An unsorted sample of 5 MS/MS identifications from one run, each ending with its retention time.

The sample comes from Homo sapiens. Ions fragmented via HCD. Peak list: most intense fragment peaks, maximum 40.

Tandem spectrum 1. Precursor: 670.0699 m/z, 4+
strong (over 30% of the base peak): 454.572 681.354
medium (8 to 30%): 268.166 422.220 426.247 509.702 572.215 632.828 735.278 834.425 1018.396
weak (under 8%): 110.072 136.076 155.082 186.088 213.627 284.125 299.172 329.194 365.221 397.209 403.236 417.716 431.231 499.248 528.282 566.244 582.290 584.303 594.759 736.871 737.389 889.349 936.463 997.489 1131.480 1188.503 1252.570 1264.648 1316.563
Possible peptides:
- ASM(ox)HEYPGELGQPPGLYPSSHPPGR, probability 99%
What each peak is: y3 = 329.194; y4 = 426.247; y4++ = 213.627; y8 = 834.425; y8++ = 417.716; y9 = 997.489; y9++ = 499.248; y11++ = 584.303; y12 = 1264.648; y12++ = 632.828; y12+++ = 422.220; y13++ = 681.354; y13+++ = 454.572; b5 = 572.215; b6 = 735.278; b8 = 889.349; b9 = 1018.396; b9++ = 509.702; b10 = 1131.480; b10++ = 566.244; b11 = 1188.503; b11++ = 594.759; b12 = 1316.563; y14-NH3++ = 736.871; b12-CH4SO = 1252.570; PG internal = 155.082; GQ internal = 186.088; PGL internal = 268.166; PGE internal = 284.125; LGQ internal = 299.172; PPGL internal = 365.221; PGEL internal = 397.209; PGLY internal = 431.231; PPGLY internal = 528.282; PGELGQ internal = 582.290; immonium H = 110.072; immonium Y = 136.076
Recorded at 41.3 min

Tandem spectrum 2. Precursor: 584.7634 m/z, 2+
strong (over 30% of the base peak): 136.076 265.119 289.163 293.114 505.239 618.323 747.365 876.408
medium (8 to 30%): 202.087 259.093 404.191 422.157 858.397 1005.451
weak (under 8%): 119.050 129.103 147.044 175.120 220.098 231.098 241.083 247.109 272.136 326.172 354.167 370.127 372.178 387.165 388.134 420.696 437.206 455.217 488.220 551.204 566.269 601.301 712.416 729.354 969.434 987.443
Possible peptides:
- YEEELTDNR, probability 99%
What each peak is: y1 = 175.120; y2 = 289.163; y3 = 404.191; y4 = 505.239; y5 = 618.323; y6 = 747.365; y7 = 876.408; y8 = 1005.451; b2 = 293.114; b3 = 422.157; b4 = 551.204; y2-NH3 = 272.136; y3-NH3 = 387.165; y5-NH3 = 601.301; y6-H2O = 729.354; y7-H2O = 858.397; y8-H2O = 987.443; a2 = 265.119; EE-CO internal = 231.098; EE-H2O internal = 241.083; EE internal = 259.093; EEL-H2O internal = 354.167; EEE-H2O internal = 370.127; EEL internal = 372.178; EEE internal = 388.134; immonium Y = 136.076
Recorded at 33.4 min

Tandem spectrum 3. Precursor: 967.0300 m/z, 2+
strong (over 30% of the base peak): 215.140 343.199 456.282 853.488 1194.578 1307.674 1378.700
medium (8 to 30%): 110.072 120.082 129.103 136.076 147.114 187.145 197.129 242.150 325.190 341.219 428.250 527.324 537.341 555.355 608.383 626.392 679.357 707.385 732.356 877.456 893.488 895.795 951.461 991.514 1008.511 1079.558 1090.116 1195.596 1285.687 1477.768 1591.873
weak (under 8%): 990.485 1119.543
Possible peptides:
- TLQLVALDADTINHPAQL, probability 99%
What each peak is: y4 = 428.250; y6 = 679.357; y8 = 893.488; y9 = 1008.511; y10 = 1079.558; y11 = 1194.578; y12 = 1307.674; y13 = 1378.700; y14 = 1477.768; b2 = 215.140; b3 = 343.199; b4 = 456.282; b5 = 555.355; b6 = 626.392; y2-H2O = 242.150; y9-H2O = 990.485; b2-H2O = 197.129; b3-H2O = 325.190; b5-H2O = 537.341; b6-H2O = 608.383; a2 = 187.145; QLV internal = 341.219; immonium H = 110.072
Recorded at 58.4 min

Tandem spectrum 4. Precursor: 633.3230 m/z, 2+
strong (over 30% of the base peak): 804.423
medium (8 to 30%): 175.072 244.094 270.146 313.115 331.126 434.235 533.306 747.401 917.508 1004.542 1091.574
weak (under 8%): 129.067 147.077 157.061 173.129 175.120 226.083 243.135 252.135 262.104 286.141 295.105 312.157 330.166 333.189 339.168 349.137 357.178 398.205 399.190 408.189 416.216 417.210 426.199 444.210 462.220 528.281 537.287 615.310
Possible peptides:
- SSSSLGDVVTGTR, probability 99%
What each peak is: y1 = 175.120; y3 = 333.189; y4 = 434.235; y5 = 533.306; y7 = 747.401; y8 = 804.423; y9 = 917.508; y10 = 1004.542; y11 = 1091.574; b2 = 175.072; b3 = 262.104; b4 = 349.137; b5 = 462.220; y4-NH3 = 417.210; y11-H2O++ = 537.287; b2-H2O = 157.061; b3-H2O = 244.094; b4-H2O = 331.126; b5-H2O = 444.210; a2 = 147.077; LGD internal = 286.141
Recorded at 39.2 min

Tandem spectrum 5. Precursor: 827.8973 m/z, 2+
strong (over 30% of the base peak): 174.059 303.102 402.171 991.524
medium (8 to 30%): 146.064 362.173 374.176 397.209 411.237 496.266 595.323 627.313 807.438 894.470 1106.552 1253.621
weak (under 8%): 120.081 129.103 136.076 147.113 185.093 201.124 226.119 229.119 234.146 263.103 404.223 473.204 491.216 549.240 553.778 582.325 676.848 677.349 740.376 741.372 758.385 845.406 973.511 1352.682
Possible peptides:
- (ac)-MEVFDPSPQGKYSK, probability 99%
What each peak is: y1 = 147.113; y2 = 234.146; y3 = 397.209; y5 = 582.325; y7 = 807.438; y7++ = 404.223; y8 = 894.470; y9 = 991.524; y9++ = 496.266; y10 = 1106.552; y10++ = 553.778; y11 = 1253.621; y11++ = 627.313; y12 = 1352.682; y12++ = 676.848; y13++ = 741.372; b1 = 174.059; b2 = 303.102; b3 = 402.171; b4 = 549.240; y1-H2O = 129.103; y9-H2O = 973.511; a1 = 146.064; a3 = 374.176; PS internal = 185.093; EV-CO internal = 201.124; PQ internal = 226.119; EV internal = 229.119; FD internal = 263.103; VFD internal = 362.173; PQGK internal = 411.237; EVFD internal = 491.216; PSPQGK internal = 595.323; immonium F = 120.081; immonium Y = 136.076; y12++ isotope = 677.349
Recorded at 49.0 min